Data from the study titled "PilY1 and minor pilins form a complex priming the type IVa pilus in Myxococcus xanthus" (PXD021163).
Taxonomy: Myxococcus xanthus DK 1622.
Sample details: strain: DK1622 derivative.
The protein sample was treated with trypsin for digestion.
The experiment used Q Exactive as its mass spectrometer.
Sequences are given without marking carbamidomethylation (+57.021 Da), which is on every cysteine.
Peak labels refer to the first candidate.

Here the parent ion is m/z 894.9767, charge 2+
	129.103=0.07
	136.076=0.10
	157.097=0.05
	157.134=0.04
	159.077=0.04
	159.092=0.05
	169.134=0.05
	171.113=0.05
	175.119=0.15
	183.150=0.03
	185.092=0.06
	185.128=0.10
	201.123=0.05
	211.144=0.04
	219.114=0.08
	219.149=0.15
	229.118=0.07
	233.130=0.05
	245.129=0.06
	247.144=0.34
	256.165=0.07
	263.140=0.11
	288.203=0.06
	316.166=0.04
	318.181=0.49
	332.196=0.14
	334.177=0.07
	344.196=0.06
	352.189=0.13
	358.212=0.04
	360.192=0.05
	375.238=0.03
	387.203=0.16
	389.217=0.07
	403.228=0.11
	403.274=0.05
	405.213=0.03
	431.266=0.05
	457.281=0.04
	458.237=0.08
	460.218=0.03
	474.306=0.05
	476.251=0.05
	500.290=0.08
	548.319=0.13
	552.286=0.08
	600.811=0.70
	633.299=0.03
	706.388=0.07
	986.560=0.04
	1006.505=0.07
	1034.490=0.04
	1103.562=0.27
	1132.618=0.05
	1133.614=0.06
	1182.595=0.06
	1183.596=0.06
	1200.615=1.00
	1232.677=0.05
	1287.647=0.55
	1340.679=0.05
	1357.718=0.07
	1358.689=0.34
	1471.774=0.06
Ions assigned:
175.119,y(1) +R
288.203,y(2) +L
548.319,y(4) +PY
706.388,y(6) +GT
1006.505,y(9) +GGW
1103.562,y(10) +P
552.286,y(10)++
1200.615,y(11) +P
600.811,y(11)++
1287.647,y(12) +S
1358.689,y(13) +A
1471.774,y(14) +L
247.144,b(2) +VF
318.181,b(3) +A
431.266,b(4) +L
1182.595,y(11)-H2O
1183.596,y(11)-NH3
1340.679,y(13)-H2O
219.149,a(2)
157.097,int(SP-CO)
157.134,int(AL-CO)
159.077,int(AS)
185.092,int(SP)
185.128,int(AL)
219.114,int(FA)
256.165,int(ALA)
332.196,int(FAL)
136.076,Imm-Y
159.092,Imm-W
Match: VFALASPPGGWGTPYLR (prob. 99%)
Modified residues: none
Monoisotopic mass: 1787.9359 Da
Mass error: +1.7 ppm
Intensity explained: 72%
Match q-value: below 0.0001
Protein: DUF4340 domain-containing protein (MXAN_1550, Q1DC21)
Residues: 187-203
Species: Myxococcus xanthus